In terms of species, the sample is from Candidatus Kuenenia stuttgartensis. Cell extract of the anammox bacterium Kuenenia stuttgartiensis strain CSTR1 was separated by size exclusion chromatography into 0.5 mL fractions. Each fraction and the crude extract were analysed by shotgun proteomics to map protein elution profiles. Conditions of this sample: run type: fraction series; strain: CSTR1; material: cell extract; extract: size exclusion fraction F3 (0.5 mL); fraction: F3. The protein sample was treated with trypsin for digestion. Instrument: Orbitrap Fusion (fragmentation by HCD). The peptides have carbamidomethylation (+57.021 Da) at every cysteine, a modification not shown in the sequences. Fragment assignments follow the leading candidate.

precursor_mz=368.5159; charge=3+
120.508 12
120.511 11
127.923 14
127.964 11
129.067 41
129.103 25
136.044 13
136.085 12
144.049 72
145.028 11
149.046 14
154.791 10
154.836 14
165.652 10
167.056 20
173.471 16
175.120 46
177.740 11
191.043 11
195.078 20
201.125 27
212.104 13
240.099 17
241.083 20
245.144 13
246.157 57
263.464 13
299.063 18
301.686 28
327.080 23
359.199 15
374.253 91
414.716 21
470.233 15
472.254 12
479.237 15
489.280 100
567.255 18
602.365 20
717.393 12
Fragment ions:
175.120 y1 +R
246.157 y2 +A
374.253 y3 +K
489.280 y4 +D
245.144 y4²⁺
602.365 y5 +L
301.686 y5²⁺
717.393 y6 +D
359.199 y6²⁺
472.254 y4-NH3
414.716 y7-H2O²⁺
479.237 y8-NH3²⁺
240.099 b2-H2O
241.083 b2-NH3
Match: EQEDLDKAR [99%]
Precursor error: +0.4 ppm | Explained intensity: 50% | Bonds covered: 6 of 8 | Observed mass: 1102.526 Da | Residues the ladder does not order: E1-E3